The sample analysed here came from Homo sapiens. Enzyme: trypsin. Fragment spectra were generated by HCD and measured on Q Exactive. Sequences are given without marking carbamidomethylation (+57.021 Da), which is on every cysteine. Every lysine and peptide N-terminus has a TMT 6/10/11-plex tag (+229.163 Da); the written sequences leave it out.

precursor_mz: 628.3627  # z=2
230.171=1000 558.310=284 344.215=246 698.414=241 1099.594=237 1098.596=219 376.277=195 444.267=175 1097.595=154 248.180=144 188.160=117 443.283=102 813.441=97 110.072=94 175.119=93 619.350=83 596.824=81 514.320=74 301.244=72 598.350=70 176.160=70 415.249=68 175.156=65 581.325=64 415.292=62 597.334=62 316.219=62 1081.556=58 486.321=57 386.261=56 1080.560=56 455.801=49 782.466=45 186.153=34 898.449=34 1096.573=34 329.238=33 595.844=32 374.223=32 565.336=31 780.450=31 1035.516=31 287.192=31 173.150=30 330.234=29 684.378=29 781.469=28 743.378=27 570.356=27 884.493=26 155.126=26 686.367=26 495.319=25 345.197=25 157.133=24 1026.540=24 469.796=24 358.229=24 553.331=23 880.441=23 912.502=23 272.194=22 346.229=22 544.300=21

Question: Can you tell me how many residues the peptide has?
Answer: 8 residues in total.

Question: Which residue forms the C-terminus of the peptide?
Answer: That is lysine (K).

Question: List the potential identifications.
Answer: NVN[+0.9840]AGGHK [99%]

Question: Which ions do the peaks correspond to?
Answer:
376.28  y1 +K
570.36  y3 +GH
698.41  y5 +AG
813.44  y6 +N[+0.9840]
912.50  y7 +V
344.22  b1 +N
443.28  b2 +V
558.31  b3 +N[+0.9840]
686.37  b5 +AG
880.44  b7 +GH
553.33  y3-NH3
316.22  a1
415.29  a2
619.35  parent-H2O 2+
110.07  imm H
230.17  cleaved tag